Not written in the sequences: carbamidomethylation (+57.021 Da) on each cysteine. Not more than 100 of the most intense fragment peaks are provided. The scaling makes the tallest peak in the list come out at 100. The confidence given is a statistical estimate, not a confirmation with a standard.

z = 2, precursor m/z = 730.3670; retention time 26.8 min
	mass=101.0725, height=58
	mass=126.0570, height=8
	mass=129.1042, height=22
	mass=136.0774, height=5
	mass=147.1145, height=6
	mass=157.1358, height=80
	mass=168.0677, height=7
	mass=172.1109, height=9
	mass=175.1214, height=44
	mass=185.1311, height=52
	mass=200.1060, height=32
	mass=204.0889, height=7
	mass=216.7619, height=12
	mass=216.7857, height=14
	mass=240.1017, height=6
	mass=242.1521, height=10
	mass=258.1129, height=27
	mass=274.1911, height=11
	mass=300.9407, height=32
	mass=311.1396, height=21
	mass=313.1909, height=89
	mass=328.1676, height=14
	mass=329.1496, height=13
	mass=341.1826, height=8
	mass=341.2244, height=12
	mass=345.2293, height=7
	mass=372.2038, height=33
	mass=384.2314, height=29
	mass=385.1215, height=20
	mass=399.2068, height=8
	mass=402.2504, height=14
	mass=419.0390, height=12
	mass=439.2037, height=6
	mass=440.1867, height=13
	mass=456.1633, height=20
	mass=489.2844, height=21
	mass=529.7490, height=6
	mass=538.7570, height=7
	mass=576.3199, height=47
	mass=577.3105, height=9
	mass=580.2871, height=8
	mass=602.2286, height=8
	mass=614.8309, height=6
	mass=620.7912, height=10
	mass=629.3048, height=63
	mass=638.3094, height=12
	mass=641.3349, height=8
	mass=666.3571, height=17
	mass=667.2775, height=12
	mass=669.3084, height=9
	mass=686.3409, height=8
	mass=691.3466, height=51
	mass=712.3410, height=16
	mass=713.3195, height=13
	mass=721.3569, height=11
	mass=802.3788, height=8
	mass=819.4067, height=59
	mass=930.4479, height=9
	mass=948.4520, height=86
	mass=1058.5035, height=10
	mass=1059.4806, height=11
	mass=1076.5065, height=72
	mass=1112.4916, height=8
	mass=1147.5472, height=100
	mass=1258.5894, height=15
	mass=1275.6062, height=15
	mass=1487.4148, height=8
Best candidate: AIQAQEQDSSGAVR 90%
Formula: C58H98N20O24 | Calculated monoisotopic mass: 1458.7063 Da | Share of listed intensity explained: 75% | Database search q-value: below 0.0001 | Precursor neutral mass: 1458.719 Da | Residues the ladder does not order: A1-I2
Identified fragments:
101.0725	Q immonium
157.1358	a2
172.1109	internal QA-CO
175.1214	y1
185.1311	b2
200.1060	internal QA
240.1017	internal QE-H2O
242.1521	internal IQ
258.1129	internal QE
274.1911	y2
311.1396	internal AQE-H2O
313.1909	b3
328.1676	internal QAQ
329.1496	internal AQE
345.2293	y3
384.2314	b4
402.2504	y4
489.2844	y5
529.7490	y10-H2O²⁺
538.7570	y10²⁺
576.3199	y6
629.3048	y12-H2O²⁺
638.3094	y12²⁺
641.3349	b6
686.3409	y13-NH3²⁺
691.3466	y7
802.3788	y8-NH3
819.4067	y8
930.4479	y9-H2O
948.4520	y9
1058.5035	y10-H2O
1059.4806	y10-NH3
1076.5065	y10
1147.5472	y11
1258.5894	y12-NH3
1275.6062	y12

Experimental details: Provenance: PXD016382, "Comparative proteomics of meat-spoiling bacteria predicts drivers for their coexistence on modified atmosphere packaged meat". The peptides come from proteins digested with trypsin. Note that the data were acquired on Q Exactive HF-X with HCD fragmentation.